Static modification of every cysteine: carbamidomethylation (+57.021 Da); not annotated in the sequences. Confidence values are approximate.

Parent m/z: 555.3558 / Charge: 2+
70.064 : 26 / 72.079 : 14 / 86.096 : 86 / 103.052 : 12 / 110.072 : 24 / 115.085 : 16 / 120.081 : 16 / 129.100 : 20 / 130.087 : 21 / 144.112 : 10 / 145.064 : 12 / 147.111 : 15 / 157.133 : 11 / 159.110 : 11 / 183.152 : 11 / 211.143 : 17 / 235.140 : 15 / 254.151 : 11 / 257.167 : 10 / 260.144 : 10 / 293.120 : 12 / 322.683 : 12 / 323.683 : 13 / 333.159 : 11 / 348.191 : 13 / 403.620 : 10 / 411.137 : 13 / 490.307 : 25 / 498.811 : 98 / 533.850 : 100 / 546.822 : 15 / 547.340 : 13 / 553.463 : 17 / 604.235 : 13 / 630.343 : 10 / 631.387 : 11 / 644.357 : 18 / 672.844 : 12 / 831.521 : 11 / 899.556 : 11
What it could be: no confident match
Measured neutral mass: 1108.697 Da

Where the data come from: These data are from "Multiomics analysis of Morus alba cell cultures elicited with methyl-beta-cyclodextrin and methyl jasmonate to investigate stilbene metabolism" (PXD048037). Source organism: Morus alba. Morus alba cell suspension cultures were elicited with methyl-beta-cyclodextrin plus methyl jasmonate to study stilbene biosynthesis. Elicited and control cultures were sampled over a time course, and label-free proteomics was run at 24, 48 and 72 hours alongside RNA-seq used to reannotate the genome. Experimental condition: material: suspension culture cells; extract: total protein, phenol extraction, tryptic digest. Proteolytic enzyme: trypsin. Measured on 6550 iFunnel Q-TOF LC/MS (CID).